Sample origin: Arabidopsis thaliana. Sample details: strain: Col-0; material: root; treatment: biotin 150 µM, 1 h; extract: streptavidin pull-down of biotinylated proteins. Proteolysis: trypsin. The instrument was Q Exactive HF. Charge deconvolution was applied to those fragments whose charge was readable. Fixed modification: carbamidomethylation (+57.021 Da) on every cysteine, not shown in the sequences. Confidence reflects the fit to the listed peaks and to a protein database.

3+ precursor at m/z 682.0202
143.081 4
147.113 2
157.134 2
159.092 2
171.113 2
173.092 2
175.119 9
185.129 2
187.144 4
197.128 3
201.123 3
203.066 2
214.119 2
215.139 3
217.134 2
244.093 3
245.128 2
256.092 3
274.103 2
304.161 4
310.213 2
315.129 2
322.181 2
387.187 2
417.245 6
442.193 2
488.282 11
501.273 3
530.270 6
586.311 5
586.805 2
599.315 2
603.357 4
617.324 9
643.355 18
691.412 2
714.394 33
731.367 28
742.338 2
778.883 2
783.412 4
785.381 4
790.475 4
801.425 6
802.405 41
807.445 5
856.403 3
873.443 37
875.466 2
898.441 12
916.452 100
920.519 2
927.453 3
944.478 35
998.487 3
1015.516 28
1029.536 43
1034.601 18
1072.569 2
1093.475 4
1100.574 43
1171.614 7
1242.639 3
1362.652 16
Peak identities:
143.081 → internal-AA
157.134 → internal-LA-CO
175.119 → y1
185.129 → internal-LA
187.144 → internal-TL-CO
197.128 → internal-TL-H2O
203.066 → internal-SD
214.119 → internal-AAA
215.139 → internal-TL
217.134 → internal-FP-CO
244.093 → internal-NE
245.128 → internal-FP
256.092 → internal-ASD-H2O
274.103 → internal-ASD
304.161 → y2
315.129 → internal-ANE
322.181 → b5²⁺
387.187 → internal-LASD
417.245 → y3
488.282 → y4
530.270 → b4
586.311 → b11²⁺
599.315 → y5-H2O
617.324 → y5
643.355 → b5
714.394 → b6
731.367 → y6
778.883 → b15²⁺
783.412 → b7-H2O
785.381 → y7-NH3
801.425 → b7
802.405 → y7
873.443 → y8
898.441 → b8-H2O
916.452 → b8
927.453 → y9-NH3
944.478 → y9
998.487 → y10-NH3
1015.516 → y10
1029.536 → b9
1100.574 → b10
1171.614 → b11
1242.639 → b12
Ranked matches:
1. (+27.99)-RFPTLASDIAAAANEALER - tentative, 45%
2. RFPT(+27.99)LASDIAAAANEALER - speculative, 35%
These differ only in where the modification sits.
Measured neutral mass: 2043.039 Da